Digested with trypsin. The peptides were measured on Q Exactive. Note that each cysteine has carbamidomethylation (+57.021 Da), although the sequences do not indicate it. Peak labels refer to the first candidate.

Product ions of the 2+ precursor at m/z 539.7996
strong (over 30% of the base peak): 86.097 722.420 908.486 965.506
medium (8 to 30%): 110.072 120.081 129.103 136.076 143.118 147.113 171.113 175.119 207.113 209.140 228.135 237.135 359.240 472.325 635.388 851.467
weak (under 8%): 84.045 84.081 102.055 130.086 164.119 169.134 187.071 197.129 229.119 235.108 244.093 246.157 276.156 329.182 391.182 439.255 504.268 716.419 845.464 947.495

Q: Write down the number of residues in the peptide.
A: Its length is 10 residues.

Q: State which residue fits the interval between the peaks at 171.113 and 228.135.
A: The gap comes to 57.022. The residue that fits is glycine (G), residue mass 57.021.

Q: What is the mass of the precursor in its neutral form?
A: 1077.585 Da, i.e. (m/z − 1.00728) × 2.

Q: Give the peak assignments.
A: 175.119 -> y1; 246.157 -> y2; 359.240 -> y3; 472.325 -> y4; 635.388 -> y5; 722.420 -> y6; 851.467 -> y7; 908.486 -> y8; 965.506 -> y9; 171.113 -> b2; 228.135 -> b3; 947.495 -> y9-H2O; 143.118 -> a2; 187.071 -> GE internal; 244.093 -> GGE internal; 84.045 -> imm E-H2O; 86.097 -> imm L/I; 102.055 -> imm E; 136.076 -> imm Y

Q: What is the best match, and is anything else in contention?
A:
#1 LGGESYLIAR (prob. 99%)